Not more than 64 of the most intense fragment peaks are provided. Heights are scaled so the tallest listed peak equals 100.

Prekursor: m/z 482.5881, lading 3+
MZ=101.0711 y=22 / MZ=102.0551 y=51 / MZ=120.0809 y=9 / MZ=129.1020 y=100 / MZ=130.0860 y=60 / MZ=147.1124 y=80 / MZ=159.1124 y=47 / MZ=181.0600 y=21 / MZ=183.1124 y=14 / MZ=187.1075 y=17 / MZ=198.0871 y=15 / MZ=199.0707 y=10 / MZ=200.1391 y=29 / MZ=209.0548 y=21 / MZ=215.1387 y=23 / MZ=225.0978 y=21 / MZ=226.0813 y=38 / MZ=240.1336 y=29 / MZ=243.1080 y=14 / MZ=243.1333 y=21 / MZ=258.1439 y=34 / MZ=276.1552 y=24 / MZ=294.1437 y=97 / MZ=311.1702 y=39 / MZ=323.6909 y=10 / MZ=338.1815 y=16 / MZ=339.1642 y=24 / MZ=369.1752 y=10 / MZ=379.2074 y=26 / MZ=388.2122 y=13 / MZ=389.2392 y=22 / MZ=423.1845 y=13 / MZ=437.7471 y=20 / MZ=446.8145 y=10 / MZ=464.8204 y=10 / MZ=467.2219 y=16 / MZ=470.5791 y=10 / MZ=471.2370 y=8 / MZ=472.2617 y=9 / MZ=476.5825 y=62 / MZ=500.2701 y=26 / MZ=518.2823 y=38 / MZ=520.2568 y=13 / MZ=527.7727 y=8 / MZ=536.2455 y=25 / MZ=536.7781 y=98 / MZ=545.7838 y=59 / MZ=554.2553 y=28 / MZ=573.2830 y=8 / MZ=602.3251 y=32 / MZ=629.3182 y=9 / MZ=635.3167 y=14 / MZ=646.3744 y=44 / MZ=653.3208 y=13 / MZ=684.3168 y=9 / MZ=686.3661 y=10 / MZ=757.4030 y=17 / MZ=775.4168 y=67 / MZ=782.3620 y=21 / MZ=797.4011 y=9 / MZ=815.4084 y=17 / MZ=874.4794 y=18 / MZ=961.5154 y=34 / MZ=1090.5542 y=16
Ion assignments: 147.11 y1 +K, 276.16 y2 +E, 389.24 y3 +I, 518.28 y4 +E, 646.37 y5 +K, 323.69 y5++, 775.42 y6 +E, 388.21 y6++, 874.48 y7 +V, 437.75 y7++, 961.52 y8 +S, 1090.55 y9 +E, 545.78 y9++, 602.33 y10++ +I, 243.11 b2 +QN, 129.10 y1-H2O, 130.09 y1-NH3, 258.14 y2-H2O, 500.27 y4-H2O, 757.40 y6-H2O, 379.21 y6-H2O++, 472.26 y8-H2O++, 536.78 y9-H2O++, 225.10 b2-H2O, 226.08 b2-NH3, 338.18 b3-H2O, 339.16 b3-NH3, 467.22 b4-H2O, 554.26 b5-H2O, 653.32 b6-H2O, 782.36 b7-H2O, 520.26 b9-H2O++, 101.07 a1, 476.58 p-H2O+++, 159.11 internal SV-CO, 187.11 internal SV, 215.14 internal IE-CO, 243.13 internal IE, 102.06 immonium E
Interpretation: QNIESVEKEIEK
ID confidence: 0.99
Modified residues: none
Calculated mass: 1444.7409 Da
Precursor mass error: +1.1 ppm
Explained intensity: 74%
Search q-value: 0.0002
Protein match: Nuclear segregation protein BFR1 (BFR1, P38934)
Position in protein: 426-437
Taxon: Saccharomyces cerevisiae
Precursor neutral mass: 1444.742 Da
Residues the ladder does not order: Q1-N2

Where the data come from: Taxon: Saccharomyces cerevisiae. Conditions of this sample: strain: BY4741; material: cells; genotype: MAK3-protein A tagged; treatment: bait Mak3p (NatC); extract: IgG affinity purification of translating ribosomes (sel-TRAP). Proteins were digested with trypsin. Spectra were acquired by HCD fragmentation; the instrument was Q Exactive.